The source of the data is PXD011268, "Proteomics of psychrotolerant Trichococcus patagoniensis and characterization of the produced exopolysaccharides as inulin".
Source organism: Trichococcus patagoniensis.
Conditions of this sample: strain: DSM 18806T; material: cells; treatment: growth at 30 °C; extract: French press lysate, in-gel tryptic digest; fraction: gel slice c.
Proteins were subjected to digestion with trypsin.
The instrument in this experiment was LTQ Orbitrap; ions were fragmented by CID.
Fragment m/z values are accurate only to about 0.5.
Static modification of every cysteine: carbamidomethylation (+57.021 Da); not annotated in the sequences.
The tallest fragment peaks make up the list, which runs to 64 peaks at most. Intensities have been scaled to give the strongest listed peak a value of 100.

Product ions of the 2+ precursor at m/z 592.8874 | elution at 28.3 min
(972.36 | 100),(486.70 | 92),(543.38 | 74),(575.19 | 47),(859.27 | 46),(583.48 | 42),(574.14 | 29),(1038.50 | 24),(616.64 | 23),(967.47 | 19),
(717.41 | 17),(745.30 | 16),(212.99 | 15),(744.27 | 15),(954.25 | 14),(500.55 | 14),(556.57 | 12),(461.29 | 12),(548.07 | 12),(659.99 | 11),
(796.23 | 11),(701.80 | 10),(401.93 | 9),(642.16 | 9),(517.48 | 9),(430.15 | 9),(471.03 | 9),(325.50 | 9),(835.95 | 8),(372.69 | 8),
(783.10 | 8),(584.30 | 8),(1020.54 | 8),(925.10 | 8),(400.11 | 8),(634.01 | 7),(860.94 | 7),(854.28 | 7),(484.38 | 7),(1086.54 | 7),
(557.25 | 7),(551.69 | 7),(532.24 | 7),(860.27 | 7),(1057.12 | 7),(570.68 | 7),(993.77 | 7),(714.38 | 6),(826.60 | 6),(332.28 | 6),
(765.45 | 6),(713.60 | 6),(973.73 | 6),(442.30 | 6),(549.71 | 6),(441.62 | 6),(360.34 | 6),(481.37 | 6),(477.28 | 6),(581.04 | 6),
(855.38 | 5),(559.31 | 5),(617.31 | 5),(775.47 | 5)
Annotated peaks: 212.99 [b2], 372.69 [y7++], 401.93 [y4], 430.15 [y8++], 486.70 [y9++], 543.38 [y10++], 583.48 [p-H2O++], 744.27 [y7], 765.45 [b7-H2O], 783.10 [b7], 854.28 [b8], 859.27 [y8], 860.27 [y8 isotope], 967.47 [b9], 972.36 [y9], 1020.54 [b10-H2O], 1038.50 [b10]
Likeliest peptide: VLLDKTIALAK [99%]
PTMs: none; Elemental formula: C55H101N13O15; Calculated mass: 1183.7540 Da; Precursor mass error: +5.3 ppm; From protein: Aspartate racemase (C8U37_101107, A0A2T5IR19); Position in protein: 220-230; Neutral mass: 1183.760 Da